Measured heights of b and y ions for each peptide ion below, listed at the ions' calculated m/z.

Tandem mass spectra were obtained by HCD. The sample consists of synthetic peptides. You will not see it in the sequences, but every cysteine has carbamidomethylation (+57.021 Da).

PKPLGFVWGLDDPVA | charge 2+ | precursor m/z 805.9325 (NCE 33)
[189.123,100] y2+;
[226.155,380] b2+;
[286.176,999] y3+;
[401.203,90] y4+;
[436.292,50] b4+;
[493.313,70] b5+;
[516.230,30] y5+;
[605.835,170] b11++;
[640.382,250] b6+;
[663.348,609] b12++;
[686.336,90] y7+;
[711.874,150] b13++;
[739.450,390] b7+;
[757.406,50] y14++;
[761.409,90] b14++;
[872.415,110] y8+;
[925.529,260] b8+;
[971.483,30] y9+;
[982.551,120] b9+;
[1095.635,130] b10+;
[1210.662,170] b11+;
[1325.689,759] b12+;
[1385.710,80] y13+

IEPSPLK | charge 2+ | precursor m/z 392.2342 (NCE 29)
[147.113,819] y1+;
[243.134,30] b2+;
[260.197,120] y2+;
[340.187,230] b3+;
[357.250,999] y3+;
[427.219,769] b4+;
[444.282,629] y4+;
[524.271,450] b5+;
[637.356,70] b6+

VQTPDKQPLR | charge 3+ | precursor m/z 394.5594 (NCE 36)
[175.119,470] y1+;
[193.132,40] y3++;
[228.134,150] b2+;
[257.161,30] y4++;
[288.203,100] y2+;
[321.208,60] y5++;
[329.182,20] b3+;
[378.722,30] y6++;
[385.256,999] y3+;
[427.248,190] y7++;
[477.772,20] y8++;
[513.314,280] y4+;
[641.409,549] y5+;
[756.436,400] y6+;
[853.489,320] y7+

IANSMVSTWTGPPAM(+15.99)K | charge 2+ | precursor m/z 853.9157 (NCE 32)
[147.113,60] y1+;
[185.128,310] b2+;
[294.148,160] y2+;
[299.171,240] b3+;
[365.185,60] y3+;
[386.203,190] b4+;
[462.238,190] y4+;
[517.244,150] b5+;
[559.291,999] y5+;
[616.312,909] y6+;
[717.360,509] y7+;
[903.439,350] y8+;
[1004.487,270] y9+;
[1091.519,909] y10+;
[1190.587,509] y11+;
[1321.628,150] y12+;
[1408.660,110] y13+;
[1522.703,40] y14+;
[1593.740,20] y15+

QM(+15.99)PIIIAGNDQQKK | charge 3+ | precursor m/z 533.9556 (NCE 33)
[147.113,340] y1+;
[266.166,40] y4++;
[275.208,130] y2+;
[276.101,440] b2+;
[323.680,40] y5++;
[373.154,10] b3+;
[380.701,100] y6++;
[403.266,80] y3+;
[409.212,240] y7++;
[444.730,589] y8++;
[486.238,210] b4+;
[501.272,440] y9++;
[531.325,160] y4+;
[557.814,559] y10++;
[599.322,440] b5+;
[614.356,160] y11++;
[646.352,140] y5+;
[662.883,879] y12++;
[712.406,120] b6+;
[736.401,70] y13++;
[760.395,170] y6+;
[817.416,779] y7+;
[888.453,999] y8+;
[1001.537,410] y9+;
[1114.621,250] y10+;
[1227.706,20] y11+

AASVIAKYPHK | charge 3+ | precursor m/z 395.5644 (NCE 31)
[143.081,490] b2+;
[147.113,250] y1+;
[230.114,60] b3+;
[284.172,270] y2+;
[329.182,40] b4+;
[336.695,60] y5++;
[372.214,150] y6++;
[381.224,919] y3+;
[428.756,529] y7++;
[442.266,50] b5+;
[478.290,180] y8++;
[513.303,60] b6+;
[521.806,450] y9++;
[544.288,370] y4+;
[557.324,290] y10++;
[672.383,370] y5+;
[743.420,999] y6+;
[856.504,639] y7+;
[955.572,30] y8+

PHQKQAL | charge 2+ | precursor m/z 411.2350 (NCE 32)
[132.102,330] y1+;
[203.139,230] y2+;
[235.119,999] b2+;
[246.140,30] b4++;
[310.169,70] b5++;
[331.198,90] y3+;
[345.688,140] b6++;
[362.709,470] y6++;
[363.178,150] b3+;
[459.293,140] y4+;
[491.272,70] b4+;
[587.351,110] y5+;
[619.331,50] b5+;
[690.368,50] b6+;
[724.410,210] y6+

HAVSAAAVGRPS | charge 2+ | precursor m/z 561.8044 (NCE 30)
[106.050,20] y1+;
[203.103,200] y2+;
[209.103,999] b2+;
[308.172,240] b3+;
[395.204,70] b4+;
[416.225,100] y4+;
[460.757,180] b10++;
[466.241,70] b5+;
[509.283,20] b11++;
[515.294,80] y5+;
[537.278,70] b6+;
[586.331,140] y6+;
[608.315,60] b7+;
[657.368,190] y7+;
[707.383,40] b8+;
[728.405,150] y8+;
[815.437,659] y9+;
[914.505,889] y10+;
[920.506,20] b10+;
[985.543,370] y11+

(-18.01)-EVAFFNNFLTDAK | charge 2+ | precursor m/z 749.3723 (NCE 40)
[147.113,579] y1+;
[211.108,90] b2+;
[218.150,999] y2+;
[282.145,579] b3+;
[333.177,629] y3+;
[429.213,290] b4+;
[434.225,919] y4+;
[547.309,569] y5+;
[576.282,60] b5+;
[694.377,300] y6+;
[808.420,270] y7+;
[922.463,440] y8+;
[951.436,50] b8+;
[1069.531,330] y9+

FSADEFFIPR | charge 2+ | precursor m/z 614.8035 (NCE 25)
[175.119,50] y1+;
[235.108,500] b2+;
[272.172,999] y2+;
[306.145,40] b3+;
[385.256,420] y3+;
[421.172,260] b4+;
[497.753,70] y8++;
[532.324,599] y4+;
[541.269,60] y9++;
[550.214,210] b5+;
[679.393,739] y5+;
[697.283,130] b6+;
[808.435,420] y6+;
[844.351,130] b7+;
[923.462,659] y7+;
[957.435,220] b8+;
[994.499,959] y8+;
[1081.531,470] y9+

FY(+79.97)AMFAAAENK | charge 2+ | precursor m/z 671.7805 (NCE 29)
[147.113,150] y1+;
[261.156,260] y2+;
[390.198,120] y3+;
[391.105,929] b2+;
[461.235,300] y4+;
[462.142,869] b3+;
[532.273,330] y5+;
[593.183,270] b4+;
[603.310,519] y6+;
[740.251,110] b5+;
[750.378,679] y7+;
[811.288,90] b6+;
[881.419,360] y8+;
[952.456,999] y9+;
[1195.485,310] y10+

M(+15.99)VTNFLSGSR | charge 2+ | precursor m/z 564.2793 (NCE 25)
[175.119,30] y1+;
[247.111,509] b2+;
[262.151,20] y2+;
[319.172,120] y3+;
[348.159,130] b3+;
[406.204,310] y4+;
[441.227,30] y8++;
[462.202,40] b4+;
[519.289,230] y5+;
[609.270,110] b5+;
[666.357,190] y6+;
[722.354,40] b6+;
[780.400,300] y7+;
[809.386,20] b7+;
[881.448,999] y8+;
[980.516,60] y9+

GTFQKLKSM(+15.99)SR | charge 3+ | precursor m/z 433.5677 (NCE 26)
[159.076,130] b2+;
[175.119,20] y1+;
[248.613,30] y4++;
[262.151,20] y2+;
[312.660,50] y5++;
[369.202,80] y6++;
[409.186,10] y3+;
[433.250,290] y7++;
[496.218,170] y4+;
[497.279,210] y8++;
[562.298,60] b5+;
[570.813,999] y9++;
[621.337,10] y10++;
[624.313,70] y5+;
[675.382,30] b6+;
[737.397,50] y6+;
[865.492,30] y7+

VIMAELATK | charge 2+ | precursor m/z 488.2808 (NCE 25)
[213.160,340] b2+;
[248.160,20] y2+;
[319.198,20] y3+;
[344.200,20] b3+;
[382.205,60] y7++;
[432.282,20] y4+;
[438.747,30] y8++;
[561.324,40] y5+;
[632.361,170] y6+;
[763.402,999] y7+;
[876.486,70] y8+